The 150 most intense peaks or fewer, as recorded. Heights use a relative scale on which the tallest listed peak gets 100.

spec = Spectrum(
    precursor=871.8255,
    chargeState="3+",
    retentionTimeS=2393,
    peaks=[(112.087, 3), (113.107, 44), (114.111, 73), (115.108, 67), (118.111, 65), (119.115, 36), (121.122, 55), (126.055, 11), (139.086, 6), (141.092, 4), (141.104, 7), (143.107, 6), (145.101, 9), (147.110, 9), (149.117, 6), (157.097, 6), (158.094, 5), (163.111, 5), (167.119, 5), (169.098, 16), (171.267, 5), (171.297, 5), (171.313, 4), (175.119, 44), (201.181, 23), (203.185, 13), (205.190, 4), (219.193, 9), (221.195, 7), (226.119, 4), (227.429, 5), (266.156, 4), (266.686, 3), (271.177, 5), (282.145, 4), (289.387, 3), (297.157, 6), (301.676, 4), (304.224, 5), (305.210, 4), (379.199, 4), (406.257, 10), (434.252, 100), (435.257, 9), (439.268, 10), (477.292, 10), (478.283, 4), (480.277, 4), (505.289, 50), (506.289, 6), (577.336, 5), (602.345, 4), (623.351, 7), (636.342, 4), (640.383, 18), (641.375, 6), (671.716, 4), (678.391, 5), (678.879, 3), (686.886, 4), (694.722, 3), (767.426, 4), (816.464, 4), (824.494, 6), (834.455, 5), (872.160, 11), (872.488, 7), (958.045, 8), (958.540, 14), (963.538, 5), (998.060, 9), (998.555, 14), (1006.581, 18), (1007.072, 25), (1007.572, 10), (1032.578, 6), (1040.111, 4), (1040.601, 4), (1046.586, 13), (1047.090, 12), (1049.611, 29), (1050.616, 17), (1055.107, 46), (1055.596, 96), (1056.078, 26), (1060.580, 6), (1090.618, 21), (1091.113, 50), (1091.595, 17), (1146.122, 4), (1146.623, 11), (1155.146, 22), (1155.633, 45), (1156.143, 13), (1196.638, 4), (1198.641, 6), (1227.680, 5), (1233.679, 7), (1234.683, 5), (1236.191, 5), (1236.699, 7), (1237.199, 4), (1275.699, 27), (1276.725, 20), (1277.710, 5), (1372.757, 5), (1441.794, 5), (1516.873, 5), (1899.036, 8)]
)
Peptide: [iTRAQ8plex]-EAPPPSVVTRPEPQALPSPAIR
Est. probability: 90%
Other contenders: -
Molecular formula: C110[13C]7H193N32[15N]O34; Precursor mass error: -1.8 ppm; Bond coverage: 10 of 21; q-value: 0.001; Source protein: RNA helicase (DDX17, A0A452FIP5); Protein positions: 47-68; Observed mass: 2612.455 Da; Order not fixed by the main ion series: P5-V7, V8-R10, P11-E12, P13-Q14, A15-L16, P17-I21
Peak assignments: 175.119 (y1); 640.383 (y6); 824.494 (y8); 1049.611 (y10); 1275.699 (y12); 816.464 (y15++); 958.045 (y18++); 1006.581 (y19++); 1055.107 (y20++); 1090.618 (y21++); 434.252 (b1); 505.289 (b2); 602.345 (b3); 158.094 (y1-NH3); 271.177 (y2-NH3); 439.268 (y4-NH3); 623.351 (y6-NH3); 1032.578 (y10-NH3); 998.060 (y19-NH3++); 1046.586 (y20-NH3++); 1155.146 (b20-NH3++); 406.257 (a1); 477.292 (a2); 141.104 (internal AP-CO); 169.098 (internal AP); 226.119 (internal PQ); 282.145 (internal PPS); 297.157 (internal PQA); 379.199 (internal PPPS); 577.336 (internal PPPSVV); 112.087 (immonium R-NH3); 305.210 (tag ion); 113.107 (reporter); 114.111 (reporter); 115.108 (reporter); 118.111 (reporter); 119.115 (reporter); 121.122 (reporter); 435.257 (b1 iso1); 506.289 (b2 iso1); 958.540 (y18++ iso1); 998.555 (y19-NH3++ iso1); 1047.090 (y20-NH3++ iso1); 1050.616 (y10 iso1); 1091.113 (y21++ iso1)

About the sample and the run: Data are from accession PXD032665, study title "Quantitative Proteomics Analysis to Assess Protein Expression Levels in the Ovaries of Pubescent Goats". The sample was sourced from Capra hircus. Experimental condition: strain: Anhui white goat; material: ovary; itraq mix: prepubertal and pubertal ovaries. Digestion enzyme: trypsin. Acquisition instrument: Q Exactive HF.